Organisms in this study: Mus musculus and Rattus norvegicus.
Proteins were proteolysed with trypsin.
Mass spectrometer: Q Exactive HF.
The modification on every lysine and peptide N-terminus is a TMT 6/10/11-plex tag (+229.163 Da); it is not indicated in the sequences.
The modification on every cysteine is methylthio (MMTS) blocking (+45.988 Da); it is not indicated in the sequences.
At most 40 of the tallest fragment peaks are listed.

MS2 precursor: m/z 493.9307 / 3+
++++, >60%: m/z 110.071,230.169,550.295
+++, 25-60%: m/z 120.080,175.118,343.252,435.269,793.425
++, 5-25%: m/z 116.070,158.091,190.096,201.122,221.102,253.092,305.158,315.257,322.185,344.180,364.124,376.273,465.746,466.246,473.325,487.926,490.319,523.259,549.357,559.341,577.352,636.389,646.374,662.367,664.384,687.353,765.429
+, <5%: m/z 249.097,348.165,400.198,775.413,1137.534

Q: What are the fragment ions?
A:
ion	m/z
y1 +R	175.118
y2 +F	322.185
y3 +I	435.269
y4 +D	550.295
y5 +H	687.353
y5(2+)	344.180
y9	1137.534
b1 +I	343.252
b2 +F	490.319
b3 +S	577.352
b4 +S	664.384
b5 +E	793.425
b6(2+) +H	465.746
b7(2+) +D	523.259
y1-NH3	158.091
y2-NH3	305.158
b3-H2O	559.341
b4-H2O	646.374
b5-H2O	775.413
a1	315.257
a3	549.357
a4	636.389
a5	765.429
parent-H2O(3+)	487.926
int. HD	253.092
imm H	110.071
imm F	120.080
cleaved tag	230.169
b6(2+)+i	466.246

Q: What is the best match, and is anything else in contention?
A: IFSSEHDIFR
Est. probability: 0.99

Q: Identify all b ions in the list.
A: b1, b2, b3, b4, b5, b6 and b7.

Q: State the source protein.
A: Long-chain specific acyl-CoA dehydrogenase, mitochondrial (Acadl, P51174, Mus musculus), residues 52 to 61 (other genes whose proteins hold it: 1).

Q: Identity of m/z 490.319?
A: The peak at m/z 490.319 comes from b2, that is, the first 2 residues (IF), charge 1+.

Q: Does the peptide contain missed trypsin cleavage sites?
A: Missed sites: 0.